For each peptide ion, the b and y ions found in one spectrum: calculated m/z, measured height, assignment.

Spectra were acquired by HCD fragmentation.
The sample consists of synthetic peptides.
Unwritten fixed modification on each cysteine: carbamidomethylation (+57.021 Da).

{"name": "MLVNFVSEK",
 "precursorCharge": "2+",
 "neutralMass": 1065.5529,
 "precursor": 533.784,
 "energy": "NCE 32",
 "peaks": [[147.113, 40, "y1"], [245.132, 519, "b2"], [276.155, 30, "y2"], [344.200, 50, "b3"], [362.187, 10, "y6 2+"], [363.187, 260, "y3"], [458.243, 10, "b4"], [462.256, 120, "y4"], [605.312, 10, "b5"], [609.324, 160, "y5"], [723.367, 490, "y6"], [822.436, 999, "y7"], [935.520, 280, "y8"]]}

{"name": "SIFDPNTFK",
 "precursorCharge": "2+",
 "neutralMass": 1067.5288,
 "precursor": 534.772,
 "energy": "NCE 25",
 "peaks": [[201.123, 410, "b2"], [303.666, 20, "y5 2+"], [348.192, 30, "b3"], [434.714, 80, "y7 2+"], [463.219, 20, "b4"], [491.256, 10, "y8 2+"], [606.325, 440, "y5"], [721.352, 160, "y6"], [868.420, 999, "y7"]]}

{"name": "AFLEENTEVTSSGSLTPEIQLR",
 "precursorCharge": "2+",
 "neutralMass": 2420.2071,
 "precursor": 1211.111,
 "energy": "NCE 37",
 "peaks": [[175.119, 270, "y1"], [219.113, 420, "b2"], [288.203, 90, "y2"], [332.197, 150, "b3"], [416.262, 200, "y3"], [461.239, 90, "b4"], [529.346, 360, "y4"], [590.282, 50, "b5"], [755.441, 999, "y6"], [805.373, 50, "b7"], [856.489, 340, "y7"], [969.573, 120, "y8"], [1056.605, 140, "y9"], [1113.626, 380, "y10"], [1200.658, 250, "y11"], [1287.690, 450, "y12"], [1388.738, 759, "y13"], [1487.806, 340, "y14"], [1616.849, 170, "y15"], [1717.897, 100, "y16"], [1831.940, 50, "y17"]]}